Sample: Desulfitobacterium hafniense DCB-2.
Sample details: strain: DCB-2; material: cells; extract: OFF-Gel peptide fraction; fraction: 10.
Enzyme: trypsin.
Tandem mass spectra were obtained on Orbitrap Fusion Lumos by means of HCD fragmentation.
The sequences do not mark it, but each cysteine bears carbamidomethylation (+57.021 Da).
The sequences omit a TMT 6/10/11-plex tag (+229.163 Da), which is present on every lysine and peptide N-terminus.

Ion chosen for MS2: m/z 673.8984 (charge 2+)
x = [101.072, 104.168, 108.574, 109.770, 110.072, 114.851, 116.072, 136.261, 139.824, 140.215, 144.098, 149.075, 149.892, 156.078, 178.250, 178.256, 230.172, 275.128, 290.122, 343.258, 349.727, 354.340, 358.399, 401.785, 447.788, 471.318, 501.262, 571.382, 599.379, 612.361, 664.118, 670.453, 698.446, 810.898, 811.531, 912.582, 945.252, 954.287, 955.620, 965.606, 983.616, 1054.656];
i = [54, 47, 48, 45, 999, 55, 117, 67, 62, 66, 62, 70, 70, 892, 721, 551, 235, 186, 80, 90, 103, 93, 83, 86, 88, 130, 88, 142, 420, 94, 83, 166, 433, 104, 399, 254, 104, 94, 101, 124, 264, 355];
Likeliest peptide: LQQVITAAHH
Certainty: secure
Mods: only the fixed ones; Elemental formula: C57[13C]4H100N17[15N]O16; Mass error: +11.4 ppm; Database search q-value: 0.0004; Protein: Ribonuclease J (rnj, B8FQY7); Cleavage: one end was not made by the enzyme; Order not fixed by the main ion series: none
Fragment matches: 101.072 Imm-Q, 110.072 Imm-H, 156.078 y1, 230.172 cleaved tag, 275.128 y2-18, 343.258 b1, 471.318 b2, 571.382 a3, 599.379 b3, 670.453 a4, 698.446 b4, 811.531 b5, 912.582 b6, 955.620 a7, 965.606 b7-18, 983.616 b7, 1054.656 b8